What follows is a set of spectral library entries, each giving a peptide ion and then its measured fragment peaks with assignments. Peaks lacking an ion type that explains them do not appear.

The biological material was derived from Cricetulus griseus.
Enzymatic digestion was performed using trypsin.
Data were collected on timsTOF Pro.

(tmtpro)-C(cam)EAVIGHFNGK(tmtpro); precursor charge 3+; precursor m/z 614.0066
BEGIN PEAKS
m/z=110.072 | abundance=100.0 | assignment=Imm-H;
m/z=437.250 | abundance=2.0 | assignment=a1;
m/z=451.315 | abundance=4.7 | assignment=y1;
m/z=465.243 | abundance=7.7 | assignment=b1;
m/z=508.342 | abundance=9.5 | assignment=y2;
m/z=566.293 | abundance=4.8 | assignment=a2;
m/z=594.287 | abundance=26.4 | assignment=b2;
m/z=622.384 | abundance=19.7 | assignment=y3;
m/z=637.328 | abundance=10.7 | assignment=a3;
m/z=665.322 | abundance=56.6 | assignment=b3;
m/z=736.398 | abundance=12.5 | assignment=a4;
m/z=746.375 | abundance=2.8 | assignment=b4-H2O;
m/z=764.391 | abundance=49.1 | assignment=b4;
m/z=769.452 | abundance=18.7 | assignment=y4;
m/z=877.476 | abundance=12.4 | assignment=b5;
m/z=906.510 | abundance=7.9 | assignment=y5;
m/z=934.497 | abundance=21.2 | assignment=b6;
m/z=963.532 | abundance=3.9 | assignment=y6;
m/z=1218.630 | abundance=2.1 | assignment=b8
END PEAKS
P(correct): 99%